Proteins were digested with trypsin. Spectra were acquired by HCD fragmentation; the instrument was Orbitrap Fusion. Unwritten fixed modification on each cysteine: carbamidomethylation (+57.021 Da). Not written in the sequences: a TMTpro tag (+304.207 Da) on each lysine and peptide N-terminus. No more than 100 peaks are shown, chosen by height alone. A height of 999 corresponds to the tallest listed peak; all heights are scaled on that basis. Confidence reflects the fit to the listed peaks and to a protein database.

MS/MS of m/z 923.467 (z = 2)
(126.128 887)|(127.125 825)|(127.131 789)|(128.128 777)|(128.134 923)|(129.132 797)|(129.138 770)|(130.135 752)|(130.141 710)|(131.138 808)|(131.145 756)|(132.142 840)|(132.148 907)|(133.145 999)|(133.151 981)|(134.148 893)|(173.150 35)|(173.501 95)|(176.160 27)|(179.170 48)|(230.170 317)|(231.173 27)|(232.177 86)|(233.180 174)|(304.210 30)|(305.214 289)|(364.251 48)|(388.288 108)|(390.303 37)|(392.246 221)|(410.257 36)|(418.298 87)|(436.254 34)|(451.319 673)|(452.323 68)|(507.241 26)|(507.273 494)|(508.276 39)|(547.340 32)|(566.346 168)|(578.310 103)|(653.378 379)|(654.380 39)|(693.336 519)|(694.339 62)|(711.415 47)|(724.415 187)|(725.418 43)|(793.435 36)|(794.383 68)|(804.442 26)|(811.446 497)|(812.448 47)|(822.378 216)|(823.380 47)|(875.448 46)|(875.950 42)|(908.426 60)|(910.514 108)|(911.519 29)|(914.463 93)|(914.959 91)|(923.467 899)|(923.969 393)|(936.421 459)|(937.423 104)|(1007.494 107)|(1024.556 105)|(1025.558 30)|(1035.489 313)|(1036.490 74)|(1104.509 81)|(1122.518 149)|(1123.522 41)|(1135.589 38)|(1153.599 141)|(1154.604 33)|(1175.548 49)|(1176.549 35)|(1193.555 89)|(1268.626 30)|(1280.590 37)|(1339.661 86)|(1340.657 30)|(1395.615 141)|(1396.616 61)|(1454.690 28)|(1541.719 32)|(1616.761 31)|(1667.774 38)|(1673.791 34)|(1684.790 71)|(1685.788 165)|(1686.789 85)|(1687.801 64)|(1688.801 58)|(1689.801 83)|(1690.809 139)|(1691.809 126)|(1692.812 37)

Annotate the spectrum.
| m/z | ion |
|---|---|
| 126.128 | tag reporter |
| 127.125 | tag reporter |
| 127.131 | tag reporter |
| 128.128 | tag reporter |
| 128.134 | tag reporter |
| 129.132 | tag reporter |
| 129.138 | tag reporter |
| 130.135 | tag reporter |
| 130.141 | tag reporter |
| 131.138 | tag reporter |
| 131.145 | tag reporter |
| 132.142 | tag reporter |
| 132.148 | tag reporter |
| 133.145 | tag reporter |
| 133.151 | tag reporter |
| 134.148 | tag reporter |
| 305.214 | cleaved tag |
| 364.251 | a1 |
| 392.246 | b1 |
| 451.319 | y1 |
| 452.323 | y1 isotope |
| 507.273 | b2 |
| 508.276 | b2 isotope |
| 566.346 | y2 |
| 578.310 | b3 |
| 653.378 | y3 |
| 654.380 | y3 isotope |
| 693.336 | b4 |
| 694.339 | b4 isotope |
| 724.415 | y4 |
| 725.418 | y4 isotope |
| 793.435 | y5-H2O |
| 794.383 | a5 |
| 811.446 | y5 |
| 812.448 | y5 isotope |
| 822.378 | b5 |
| 823.380 | b5 isotope |
| 908.426 | a6 |
| 910.514 | y6 |
| 911.519 | y6 isotope |
| 914.463 | p-H2O++ |
| 914.959 | p-H2O++ isotope |
| 923.467 | p++ |
| 923.969 | p++ isotope |
| 936.421 | b6 |
| 937.423 | b6 isotope |
| 1007.494 | a7 |
| 1024.556 | y7 |
| 1025.558 | y7 isotope |
| 1035.489 | b7 |
| 1036.490 | b7 isotope |
| 1104.509 | b8-H2O |
| 1122.518 | b8 |
| 1123.522 | b8 isotope |
| 1135.589 | y8-H2O |
| 1153.599 | y8 |
| 1154.604 | y8 isotope |
| 1175.548 | b9-H2O |
| 1176.549 | b9-H2O isotope |
| 1193.555 | b9 |
| 1268.626 | y9 |
| 1280.590 | b10 |
| 1339.661 | y10 |
| 1340.657 | y10 isotope |
| 1395.615 | b11 |
| 1396.616 | b11 isotope |
| 1454.690 | y11 |

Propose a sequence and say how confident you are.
{"SDADENVSASDK": "firm"}

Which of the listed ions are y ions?
y1, y2, y3, y4, y5, y6, y7, y8, y9, y10 and y11.

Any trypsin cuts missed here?
None present.